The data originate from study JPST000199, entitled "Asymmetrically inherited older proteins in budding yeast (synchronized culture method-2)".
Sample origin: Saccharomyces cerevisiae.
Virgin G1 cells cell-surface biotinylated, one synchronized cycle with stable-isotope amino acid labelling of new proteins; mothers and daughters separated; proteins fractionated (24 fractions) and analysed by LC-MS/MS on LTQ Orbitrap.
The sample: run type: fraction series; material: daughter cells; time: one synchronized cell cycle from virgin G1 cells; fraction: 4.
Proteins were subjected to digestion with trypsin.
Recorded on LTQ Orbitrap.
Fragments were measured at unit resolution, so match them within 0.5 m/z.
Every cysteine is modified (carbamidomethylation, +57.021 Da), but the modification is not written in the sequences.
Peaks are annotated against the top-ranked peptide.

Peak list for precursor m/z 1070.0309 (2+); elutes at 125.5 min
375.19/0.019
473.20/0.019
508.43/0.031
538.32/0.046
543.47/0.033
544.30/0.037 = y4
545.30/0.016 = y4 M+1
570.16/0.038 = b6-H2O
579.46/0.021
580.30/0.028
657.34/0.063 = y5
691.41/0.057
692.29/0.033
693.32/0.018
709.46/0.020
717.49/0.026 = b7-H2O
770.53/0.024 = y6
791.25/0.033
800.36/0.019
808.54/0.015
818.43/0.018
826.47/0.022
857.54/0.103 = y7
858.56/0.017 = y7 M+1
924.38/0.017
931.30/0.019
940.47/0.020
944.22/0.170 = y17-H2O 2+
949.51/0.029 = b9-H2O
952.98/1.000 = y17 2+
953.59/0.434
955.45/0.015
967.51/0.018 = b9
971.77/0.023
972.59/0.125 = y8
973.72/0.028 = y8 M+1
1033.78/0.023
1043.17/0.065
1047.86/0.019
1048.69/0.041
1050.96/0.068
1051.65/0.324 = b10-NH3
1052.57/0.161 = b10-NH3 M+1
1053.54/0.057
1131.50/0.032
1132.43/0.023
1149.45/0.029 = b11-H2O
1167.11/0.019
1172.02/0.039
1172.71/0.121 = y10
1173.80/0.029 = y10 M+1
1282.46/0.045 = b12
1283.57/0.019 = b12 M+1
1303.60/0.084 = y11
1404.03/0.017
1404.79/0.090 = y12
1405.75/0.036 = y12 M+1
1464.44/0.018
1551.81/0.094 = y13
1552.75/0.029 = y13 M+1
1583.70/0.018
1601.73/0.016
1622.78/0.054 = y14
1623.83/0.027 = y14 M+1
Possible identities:
#1 SFPGQAFTMTVDSILYEAR[+6.0201] (confident)
Chemical formula: C90[13C]6H145N23O30S
Explained intensity: 67%
Backbone bonds with an ion: 11 of 18
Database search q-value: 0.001
Organism: Saccharomyces cerevisiae
Observed mass: 2138.047 Da